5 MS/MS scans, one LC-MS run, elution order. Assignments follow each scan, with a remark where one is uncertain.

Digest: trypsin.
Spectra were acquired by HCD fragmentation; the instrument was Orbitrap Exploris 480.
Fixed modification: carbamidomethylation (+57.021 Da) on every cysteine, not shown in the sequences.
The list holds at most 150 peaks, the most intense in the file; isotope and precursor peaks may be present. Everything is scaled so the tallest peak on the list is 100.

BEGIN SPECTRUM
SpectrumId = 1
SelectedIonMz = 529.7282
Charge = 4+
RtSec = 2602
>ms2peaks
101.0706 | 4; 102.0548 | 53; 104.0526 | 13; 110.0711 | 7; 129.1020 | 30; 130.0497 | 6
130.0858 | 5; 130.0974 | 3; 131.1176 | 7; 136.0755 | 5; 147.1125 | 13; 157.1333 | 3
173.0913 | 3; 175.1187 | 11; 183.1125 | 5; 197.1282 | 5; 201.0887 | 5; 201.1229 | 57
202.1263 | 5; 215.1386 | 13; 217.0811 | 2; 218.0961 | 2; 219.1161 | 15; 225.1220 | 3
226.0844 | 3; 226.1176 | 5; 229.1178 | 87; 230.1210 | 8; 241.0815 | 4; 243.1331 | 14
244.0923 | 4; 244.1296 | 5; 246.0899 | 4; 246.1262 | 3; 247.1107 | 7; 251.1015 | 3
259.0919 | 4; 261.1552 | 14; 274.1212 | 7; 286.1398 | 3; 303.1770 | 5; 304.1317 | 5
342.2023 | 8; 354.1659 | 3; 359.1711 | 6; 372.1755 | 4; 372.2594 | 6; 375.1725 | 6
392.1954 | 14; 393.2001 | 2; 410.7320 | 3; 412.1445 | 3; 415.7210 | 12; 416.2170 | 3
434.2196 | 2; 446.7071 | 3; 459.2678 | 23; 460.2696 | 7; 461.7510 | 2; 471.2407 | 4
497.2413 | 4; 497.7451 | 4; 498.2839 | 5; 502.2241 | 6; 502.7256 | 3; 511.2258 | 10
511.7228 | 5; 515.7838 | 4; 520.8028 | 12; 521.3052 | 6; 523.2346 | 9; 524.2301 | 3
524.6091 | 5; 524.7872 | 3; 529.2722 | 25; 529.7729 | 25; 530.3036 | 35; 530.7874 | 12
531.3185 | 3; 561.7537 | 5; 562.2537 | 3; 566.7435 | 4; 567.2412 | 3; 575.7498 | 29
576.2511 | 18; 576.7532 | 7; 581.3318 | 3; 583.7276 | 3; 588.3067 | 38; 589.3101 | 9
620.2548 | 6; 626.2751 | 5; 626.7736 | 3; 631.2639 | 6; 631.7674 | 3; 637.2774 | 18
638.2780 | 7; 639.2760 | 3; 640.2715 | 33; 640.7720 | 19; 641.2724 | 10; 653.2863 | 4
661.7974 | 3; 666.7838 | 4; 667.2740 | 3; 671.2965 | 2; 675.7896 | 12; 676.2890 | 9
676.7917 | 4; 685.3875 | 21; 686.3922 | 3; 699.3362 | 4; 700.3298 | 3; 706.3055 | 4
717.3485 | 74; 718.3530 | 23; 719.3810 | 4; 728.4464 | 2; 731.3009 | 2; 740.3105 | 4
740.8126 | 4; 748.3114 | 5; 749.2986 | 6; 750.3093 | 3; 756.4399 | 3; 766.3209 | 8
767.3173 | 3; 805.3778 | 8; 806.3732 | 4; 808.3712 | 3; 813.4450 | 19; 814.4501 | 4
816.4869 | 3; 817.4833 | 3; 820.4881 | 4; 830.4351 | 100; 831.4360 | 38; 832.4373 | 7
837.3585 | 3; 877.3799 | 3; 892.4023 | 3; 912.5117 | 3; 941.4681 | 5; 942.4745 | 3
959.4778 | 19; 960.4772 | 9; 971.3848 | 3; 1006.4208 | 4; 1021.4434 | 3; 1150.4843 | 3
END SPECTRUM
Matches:
* LCASHHVSEEEAENMMNK (near certain, 99%)
Monoisotopic mass: 2114.8820 Da
Species: Bacteroides intestinalis
Identified fragments: imm(E) at 102.0548, imm(M) at 104.0526, imm(H) at 110.0711, y1-H2O+ at 129.1020, y1-NH3+ at 130.0858, y1+ at 147.1125, y2-NH3+ at 244.1296, a2+ at 246.1262, y2+ at 261.1552, b2+ at 274.1212, y3-NH3+ at 375.1725, y3+ at 392.1954, y3+ 13C at 393.2001, b8++ at 446.7071, b9-H2O++ at 502.2241, b9-H2O++ 13C at 502.7256, b9++ at 511.2258, b9++ 13C at 511.7228, y4+ at 523.2346, b10-H2O++ at 566.7435, b10-H2O++ 13C at 567.2412, b10++ at 575.7498, b10++ 13C at 576.2511, b10++ 13C2 at 576.7532, y5-NH3+ at 620.2548, b11-H2O++ at 631.2639, b11-H2O++ 13C at 631.7674, y5+ at 637.2774, y5+ 13C at 638.2780, y5+ 13C2 at 639.2760, b11++ at 640.2715, b11++ 13C at 640.7720, b11++ 13C2 at 641.2724, b12-H2O++ at 666.7838, b12++ at 675.7896, b12++ 13C at 676.2890, b12++ 13C2 at 676.7917, b6+ at 706.3055, b13-H2O++ at 731.3009, b13++ at 740.3105, b13++ 13C at 740.8126, y6-H2O+ at 748.3114, y6-NH3+ at 749.2986, y6+ at 766.3209, y6+ 13C at 767.3173, b7+ at 805.3778, y7+ at 837.3585, b8+ at 892.4023, b9+ at 1021.4434, b10+ at 1150.4843
Further peaks fit a co-eluting peptide: VEIEEGVQR [z=2] - y1+ at 175.1187, b2+ at 229.1178, y2+ at 303.1770, b3+ at 342.2023, y4+ at 459.2678, b4+ at 471.2407, y5+ at 588.3067, y6+ at 717.3485, y7+ at 830.4351, y8+ at 959.4778

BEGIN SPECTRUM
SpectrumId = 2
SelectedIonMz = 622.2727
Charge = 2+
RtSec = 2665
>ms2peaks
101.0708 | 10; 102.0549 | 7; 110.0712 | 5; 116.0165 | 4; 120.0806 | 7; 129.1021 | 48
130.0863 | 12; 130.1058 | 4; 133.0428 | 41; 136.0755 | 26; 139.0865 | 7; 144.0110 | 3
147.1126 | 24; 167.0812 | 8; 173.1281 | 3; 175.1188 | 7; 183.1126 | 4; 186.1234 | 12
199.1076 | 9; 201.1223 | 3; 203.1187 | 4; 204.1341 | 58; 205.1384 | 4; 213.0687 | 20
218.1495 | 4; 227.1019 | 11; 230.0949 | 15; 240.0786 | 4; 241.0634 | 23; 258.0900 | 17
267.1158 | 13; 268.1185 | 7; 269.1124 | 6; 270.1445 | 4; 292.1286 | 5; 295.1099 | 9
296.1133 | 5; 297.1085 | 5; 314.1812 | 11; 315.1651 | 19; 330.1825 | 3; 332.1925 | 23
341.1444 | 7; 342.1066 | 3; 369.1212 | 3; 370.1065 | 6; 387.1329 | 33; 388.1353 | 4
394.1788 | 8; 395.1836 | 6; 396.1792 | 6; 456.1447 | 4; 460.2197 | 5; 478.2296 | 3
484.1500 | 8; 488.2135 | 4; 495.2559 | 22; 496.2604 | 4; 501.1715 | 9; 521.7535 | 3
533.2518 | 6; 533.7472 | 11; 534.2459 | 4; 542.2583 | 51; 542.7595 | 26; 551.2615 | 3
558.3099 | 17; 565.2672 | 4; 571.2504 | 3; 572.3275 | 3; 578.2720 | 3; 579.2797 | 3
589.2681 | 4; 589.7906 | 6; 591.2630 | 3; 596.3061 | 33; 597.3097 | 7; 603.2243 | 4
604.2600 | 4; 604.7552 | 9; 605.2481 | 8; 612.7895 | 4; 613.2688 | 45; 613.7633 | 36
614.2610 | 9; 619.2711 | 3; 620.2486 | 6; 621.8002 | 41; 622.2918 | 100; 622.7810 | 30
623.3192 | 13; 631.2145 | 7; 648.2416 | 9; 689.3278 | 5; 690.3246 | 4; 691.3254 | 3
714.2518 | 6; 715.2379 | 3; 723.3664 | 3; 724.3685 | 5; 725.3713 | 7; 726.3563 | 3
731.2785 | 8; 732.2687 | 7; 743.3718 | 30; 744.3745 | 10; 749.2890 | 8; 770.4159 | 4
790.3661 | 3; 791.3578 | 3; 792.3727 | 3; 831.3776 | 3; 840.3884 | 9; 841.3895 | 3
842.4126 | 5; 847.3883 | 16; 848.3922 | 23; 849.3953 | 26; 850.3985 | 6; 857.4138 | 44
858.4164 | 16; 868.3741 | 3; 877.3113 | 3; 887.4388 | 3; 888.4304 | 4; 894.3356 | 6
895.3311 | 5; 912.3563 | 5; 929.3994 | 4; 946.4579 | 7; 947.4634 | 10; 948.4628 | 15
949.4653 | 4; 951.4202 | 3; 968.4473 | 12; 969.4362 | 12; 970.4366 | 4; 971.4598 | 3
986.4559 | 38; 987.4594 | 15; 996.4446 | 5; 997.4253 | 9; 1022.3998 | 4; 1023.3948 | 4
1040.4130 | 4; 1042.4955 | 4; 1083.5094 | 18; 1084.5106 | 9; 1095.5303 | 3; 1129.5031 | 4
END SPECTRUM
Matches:
* CPENFTYQGK (near certain, 99%)
Monoisotopic mass: 1242.5339 Da
Species: Bacteroides intestinalis
Identified fragments: imm(Q) at 101.0708, imm(E) at 102.0549, imm(F) at 120.0806, y1-H2O+ at 129.1021, y1-NH3+ at 130.0863, y1-H2O+ 13C at 130.1058, a1+ at 133.0428, imm(Y) at 136.0755, y1+ at 147.1126, y2-H2O+ at 186.1234, internal PE-CO at 199.1076, y2+ at 204.1341, y2+ 13C at 205.1384, internal PE at 227.1019, a2+ at 230.0949, b2-H2O+ at 240.0786, b2+ at 258.0900, internal YQ at 292.1286, y3-H2O+ at 314.1812, y3-NH3+ at 315.1651, y3+ at 332.1925, internal PEN at 341.1444, b3-H2O+ at 369.1212, b3+ at 387.1329, b3+ 13C at 388.1353, y4-NH3+ at 478.2296, b4-NH3+ at 484.1500, internal PENF at 488.2135, y4+ at 495.2559, y4+ 13C at 496.2604, b4+ at 501.1715, y9-H2O++ at 533.2518, y9-NH3++ at 533.7472, y9-NH3++ 13C at 534.2459, y9++ at 542.2583, y9++ 13C at 542.7595, y5-NH3+ at 579.2797, y5+ at 596.3061, y5+ 13C at 597.3097, prec-H2O++ at 613.2688, a5+ at 620.2486, b5-NH3+ at 631.2145, b5+ at 648.2416, b6-H2O+ at 731.2785, b6-NH3+ at 732.2687, y6+ at 743.3718, y6+ 13C at 744.3745, b6+ at 749.2890, y7-NH3+ at 840.3884, y7-NH3+ 13C at 841.3895, y7+ at 857.4138, y7+ 13C at 858.4164, b7-H2O+ at 894.3356, b7-H2O+ 13C at 895.3311, b7+ at 912.3563, y8-H2O+ at 968.4473, y8-NH3+ at 969.4362, y8-NH3+ 13C at 970.4366, y8+ at 986.4559, y8+ 13C at 987.4594, b8-H2O+ at 1022.3998, b8-H2O+ 13C at 1023.3948, b8+ at 1040.4130, y9+ at 1083.5094, y9+ 13C at 1084.5106
Further peaks fit a co-eluting peptide: M(ox)FVGTAAQEDR [z=2] - y1+ at 175.1188, b2+ at 295.1099, b3+ at 394.1788, y7+ at 790.3661, y8+ at 847.3883, y9+ at 946.4579, b9+ at 951.4202

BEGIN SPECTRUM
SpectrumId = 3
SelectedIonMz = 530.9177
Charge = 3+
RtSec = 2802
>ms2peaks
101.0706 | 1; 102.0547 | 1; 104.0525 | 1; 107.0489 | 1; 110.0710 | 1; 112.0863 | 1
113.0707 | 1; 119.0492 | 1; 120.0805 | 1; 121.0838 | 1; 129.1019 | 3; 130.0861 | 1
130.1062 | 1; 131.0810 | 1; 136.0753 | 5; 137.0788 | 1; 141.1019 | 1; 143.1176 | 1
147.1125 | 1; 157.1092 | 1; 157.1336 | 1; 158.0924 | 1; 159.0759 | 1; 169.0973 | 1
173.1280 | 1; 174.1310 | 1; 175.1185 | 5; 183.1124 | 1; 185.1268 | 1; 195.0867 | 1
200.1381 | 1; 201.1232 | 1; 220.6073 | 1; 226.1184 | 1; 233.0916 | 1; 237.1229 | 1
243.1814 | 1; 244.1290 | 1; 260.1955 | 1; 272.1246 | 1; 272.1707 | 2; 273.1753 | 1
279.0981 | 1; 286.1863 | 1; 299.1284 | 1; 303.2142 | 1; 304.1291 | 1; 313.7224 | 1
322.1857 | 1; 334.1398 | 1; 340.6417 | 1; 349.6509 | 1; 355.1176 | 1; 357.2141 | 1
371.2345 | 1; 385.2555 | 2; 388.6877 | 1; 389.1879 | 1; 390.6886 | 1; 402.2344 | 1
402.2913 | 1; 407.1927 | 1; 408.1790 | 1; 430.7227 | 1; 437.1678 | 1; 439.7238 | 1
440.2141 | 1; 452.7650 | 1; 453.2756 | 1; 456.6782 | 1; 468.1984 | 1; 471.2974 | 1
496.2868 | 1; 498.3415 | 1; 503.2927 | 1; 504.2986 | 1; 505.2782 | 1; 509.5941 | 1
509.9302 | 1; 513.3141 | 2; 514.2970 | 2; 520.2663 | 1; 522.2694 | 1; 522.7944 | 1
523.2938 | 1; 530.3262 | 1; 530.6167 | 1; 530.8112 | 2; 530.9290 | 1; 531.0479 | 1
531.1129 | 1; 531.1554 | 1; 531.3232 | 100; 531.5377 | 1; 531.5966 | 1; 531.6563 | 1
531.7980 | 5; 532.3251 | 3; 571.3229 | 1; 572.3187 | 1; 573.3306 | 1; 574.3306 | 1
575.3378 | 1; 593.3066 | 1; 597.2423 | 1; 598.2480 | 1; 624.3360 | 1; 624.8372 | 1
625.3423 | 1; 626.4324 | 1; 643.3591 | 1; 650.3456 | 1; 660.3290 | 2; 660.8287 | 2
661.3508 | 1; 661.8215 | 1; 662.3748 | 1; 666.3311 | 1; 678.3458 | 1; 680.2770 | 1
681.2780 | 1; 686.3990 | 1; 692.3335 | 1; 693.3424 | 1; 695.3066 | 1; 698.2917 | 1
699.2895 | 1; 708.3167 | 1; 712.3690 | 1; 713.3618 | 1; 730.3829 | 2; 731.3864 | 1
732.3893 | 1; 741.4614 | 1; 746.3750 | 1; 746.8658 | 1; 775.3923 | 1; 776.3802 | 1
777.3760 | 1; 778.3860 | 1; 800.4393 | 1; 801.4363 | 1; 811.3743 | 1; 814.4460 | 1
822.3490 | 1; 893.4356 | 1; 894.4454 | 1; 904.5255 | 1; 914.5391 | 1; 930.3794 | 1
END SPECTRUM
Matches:
* RIPM(ox)HEMSAAEFR (toss-up, 60%)
* RIPMHEM(ox)SAAEFR (long shot, 10%)
* none of these (long shot, 30%)
Identified fragments (top candidate): imm(E) at 102.0547, imm(M) at 104.0525, imm(H) at 110.0710, imm(R-NH3) at 112.0863, imm(F) at 120.0805, imm(F) 13C at 121.0838, y1-H2O+ at 157.1092, y1-NH3+ at 158.0924, y1+ at 175.1185, y3++ at 226.1184, y2+ at 322.1857, b6++ at 390.6886, y4+ at 522.2694, y5+ at 593.3066, y7+ at 811.3743
Further peaks fit a co-eluting peptide: GTYDKIPIR [z=2] - b2+ at 159.0759, y3+ at 385.2555, b4+ at 437.1678, y4+ at 498.3415, y5+ at 626.4324, b6+ at 678.3458, y6+ at 741.4614, b7+ at 775.3923, y7+ at 904.5255

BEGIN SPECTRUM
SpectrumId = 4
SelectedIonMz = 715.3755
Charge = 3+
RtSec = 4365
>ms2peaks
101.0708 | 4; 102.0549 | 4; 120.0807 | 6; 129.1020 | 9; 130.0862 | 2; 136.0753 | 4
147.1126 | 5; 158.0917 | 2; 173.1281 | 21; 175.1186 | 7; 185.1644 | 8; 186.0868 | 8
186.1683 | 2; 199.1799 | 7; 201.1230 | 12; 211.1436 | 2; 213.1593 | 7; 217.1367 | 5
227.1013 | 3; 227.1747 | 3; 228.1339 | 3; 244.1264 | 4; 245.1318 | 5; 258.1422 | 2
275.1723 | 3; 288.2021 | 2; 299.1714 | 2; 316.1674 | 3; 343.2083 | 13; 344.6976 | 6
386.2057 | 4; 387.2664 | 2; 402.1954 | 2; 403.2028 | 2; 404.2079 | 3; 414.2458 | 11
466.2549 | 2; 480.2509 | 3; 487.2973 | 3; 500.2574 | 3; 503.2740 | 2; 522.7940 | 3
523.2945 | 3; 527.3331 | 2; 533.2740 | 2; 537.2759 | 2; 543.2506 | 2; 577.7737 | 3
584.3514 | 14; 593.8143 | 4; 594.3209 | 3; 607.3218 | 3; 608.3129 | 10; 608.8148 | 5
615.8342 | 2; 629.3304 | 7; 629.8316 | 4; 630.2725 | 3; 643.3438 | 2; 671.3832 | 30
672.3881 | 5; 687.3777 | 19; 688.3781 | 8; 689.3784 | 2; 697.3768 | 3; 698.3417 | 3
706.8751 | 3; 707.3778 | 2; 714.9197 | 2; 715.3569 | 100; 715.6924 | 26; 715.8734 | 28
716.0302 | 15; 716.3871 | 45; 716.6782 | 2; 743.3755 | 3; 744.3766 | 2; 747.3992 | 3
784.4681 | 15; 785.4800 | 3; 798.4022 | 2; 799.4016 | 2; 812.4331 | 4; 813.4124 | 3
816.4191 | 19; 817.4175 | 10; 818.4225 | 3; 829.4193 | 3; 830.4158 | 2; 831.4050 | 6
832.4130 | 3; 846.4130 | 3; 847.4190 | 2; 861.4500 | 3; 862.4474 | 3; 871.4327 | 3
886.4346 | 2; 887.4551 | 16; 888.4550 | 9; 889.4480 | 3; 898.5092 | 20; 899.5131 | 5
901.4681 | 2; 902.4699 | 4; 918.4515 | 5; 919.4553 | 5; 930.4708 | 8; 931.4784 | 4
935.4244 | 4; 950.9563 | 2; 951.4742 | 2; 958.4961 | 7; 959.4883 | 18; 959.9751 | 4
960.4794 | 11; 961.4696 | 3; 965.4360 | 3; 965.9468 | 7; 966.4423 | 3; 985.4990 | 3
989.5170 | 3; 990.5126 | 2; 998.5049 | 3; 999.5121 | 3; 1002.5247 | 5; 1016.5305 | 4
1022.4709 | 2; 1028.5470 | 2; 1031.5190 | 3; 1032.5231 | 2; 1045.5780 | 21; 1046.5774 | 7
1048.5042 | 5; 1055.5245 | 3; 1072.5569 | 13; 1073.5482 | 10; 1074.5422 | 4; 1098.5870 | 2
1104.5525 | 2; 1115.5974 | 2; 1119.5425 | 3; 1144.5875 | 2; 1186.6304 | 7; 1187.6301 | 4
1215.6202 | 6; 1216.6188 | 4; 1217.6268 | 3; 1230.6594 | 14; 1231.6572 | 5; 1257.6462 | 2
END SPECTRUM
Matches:
* LLNERGEFLNAAEGNEVLR (near certain, 99%)
Monoisotopic mass: 2143.1022 Da
Identified fragments: imm(E) at 102.0549, imm(F) at 120.0807, y1-NH3+ at 158.0917, y1+ at 175.1186, a2+ at 199.1799, b2+ at 227.1747, y2+ at 288.2021, internal LNA at 299.1714, y3+ at 387.2664, b8++ at 480.2509, b10++ at 593.8143, b10++ 13C at 594.3209, b11++ at 629.3304, b11++ 13C at 629.8316, y6+ at 687.3777, y6+ 13C at 688.3781, y6+ 13C2 at 689.3784, y7-H2O+ at 798.4022, y7-H2O+ 13C at 799.4016, b7+ at 812.4331, y7+ at 816.4191, y7+ 13C at 817.4175, y7+ 13C2 at 818.4225, y15-NH3++ at 829.4193, y8+ at 887.4551, y8+ 13C at 888.4550, y17-NH3++ at 950.9563, y9+ at 958.4961, b8+ at 959.4883, b18++ at 985.4990, prec++ at 1072.5569, b10+ at 1186.6304, b10+ 13C at 1187.6301, b11+ at 1257.6462
Further peaks fit a co-eluting peptide: LRMEVDSVPEELDEISRK [z=3] - y1+ at 147.1126, y6+ at 747.3992, b7+ at 831.4050, b8+ at 930.4708, y10+ at 1215.6202

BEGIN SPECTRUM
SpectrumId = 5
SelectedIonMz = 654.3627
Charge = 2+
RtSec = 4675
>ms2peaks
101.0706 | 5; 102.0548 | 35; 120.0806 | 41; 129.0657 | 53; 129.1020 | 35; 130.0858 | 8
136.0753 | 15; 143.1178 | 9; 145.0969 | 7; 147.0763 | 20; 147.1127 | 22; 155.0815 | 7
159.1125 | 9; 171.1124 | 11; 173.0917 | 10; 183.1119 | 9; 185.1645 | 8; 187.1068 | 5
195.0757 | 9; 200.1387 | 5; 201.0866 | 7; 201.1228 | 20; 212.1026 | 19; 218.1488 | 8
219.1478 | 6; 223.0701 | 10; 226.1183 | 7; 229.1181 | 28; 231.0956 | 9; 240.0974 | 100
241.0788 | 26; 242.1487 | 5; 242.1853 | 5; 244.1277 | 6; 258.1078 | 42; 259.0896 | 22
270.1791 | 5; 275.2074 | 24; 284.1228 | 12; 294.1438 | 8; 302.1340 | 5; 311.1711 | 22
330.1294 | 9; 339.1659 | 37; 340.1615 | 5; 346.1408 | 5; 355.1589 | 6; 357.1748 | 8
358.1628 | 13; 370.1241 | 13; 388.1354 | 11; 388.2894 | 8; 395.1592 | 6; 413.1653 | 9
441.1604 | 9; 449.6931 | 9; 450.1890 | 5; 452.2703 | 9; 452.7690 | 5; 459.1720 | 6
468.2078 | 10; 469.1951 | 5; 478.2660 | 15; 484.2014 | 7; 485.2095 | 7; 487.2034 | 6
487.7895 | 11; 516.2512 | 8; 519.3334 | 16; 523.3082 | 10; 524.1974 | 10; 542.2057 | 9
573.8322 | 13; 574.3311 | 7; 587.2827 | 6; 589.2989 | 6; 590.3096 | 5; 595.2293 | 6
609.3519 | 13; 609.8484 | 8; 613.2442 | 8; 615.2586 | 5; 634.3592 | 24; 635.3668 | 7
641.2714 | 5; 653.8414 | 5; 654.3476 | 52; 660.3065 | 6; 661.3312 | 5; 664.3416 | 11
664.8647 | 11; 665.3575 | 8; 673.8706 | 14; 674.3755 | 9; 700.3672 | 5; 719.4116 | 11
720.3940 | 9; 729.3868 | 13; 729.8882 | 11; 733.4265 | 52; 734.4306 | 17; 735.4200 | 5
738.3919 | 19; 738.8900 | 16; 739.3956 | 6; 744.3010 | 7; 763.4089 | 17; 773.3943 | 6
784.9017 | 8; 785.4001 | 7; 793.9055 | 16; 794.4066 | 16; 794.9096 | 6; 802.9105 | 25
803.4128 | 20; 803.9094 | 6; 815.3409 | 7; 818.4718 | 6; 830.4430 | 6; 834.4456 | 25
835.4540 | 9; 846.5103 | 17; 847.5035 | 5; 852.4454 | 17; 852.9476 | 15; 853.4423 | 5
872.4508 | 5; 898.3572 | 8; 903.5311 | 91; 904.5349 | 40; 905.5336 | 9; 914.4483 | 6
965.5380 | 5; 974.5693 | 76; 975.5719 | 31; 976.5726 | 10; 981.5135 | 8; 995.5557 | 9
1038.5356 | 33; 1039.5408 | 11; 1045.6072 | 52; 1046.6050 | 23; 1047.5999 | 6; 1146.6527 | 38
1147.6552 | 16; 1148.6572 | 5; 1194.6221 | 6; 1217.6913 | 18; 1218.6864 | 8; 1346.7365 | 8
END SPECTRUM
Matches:
* LGVGFAVNNAFAK (very likely, 90%)
Monoisotopic mass: 1306.7034 Da
Species: Bacteroides intestinalis
Identified fragments: imm(F) at 120.0806, y1-H2O+ at 129.1020, y1-NH3+ at 130.0858, a2+ at 143.1178, y1+ at 147.1127, b2+ at 171.1124, y2-H2O+ at 200.1387, y2-NH3+ at 201.1228, y2+ at 218.1488, a3+ at 242.1853, b3+ at 270.1791, y12-NH3++ at 589.2989, y6+ at 664.3416, y7+ at 763.4089, y8+ at 834.4456, y8+ 13C at 835.4540, y9+ at 981.5135, y10+ at 1038.5356, y10+ 13C at 1039.5408, y12+ at 1194.6221
Further peaks fit a co-eluting peptide: EQVEEEATAAGIVDMIKK [z=3] - b2+ at 258.1078, y2+ at 275.2074, b3+ at 357.1748, y3+ at 388.2894, y4+ at 519.3334, b5+ at 615.2586, y5+ at 634.3592, y6+ at 733.4265, b6+ at 744.3010, b7+ at 815.3409, y7+ at 846.5103, y8+ at 903.5311, y9+ at 974.5693, y10+ at 1045.6072, y11+ at 1146.6527, y12+ at 1217.6913, y13+ at 1346.7365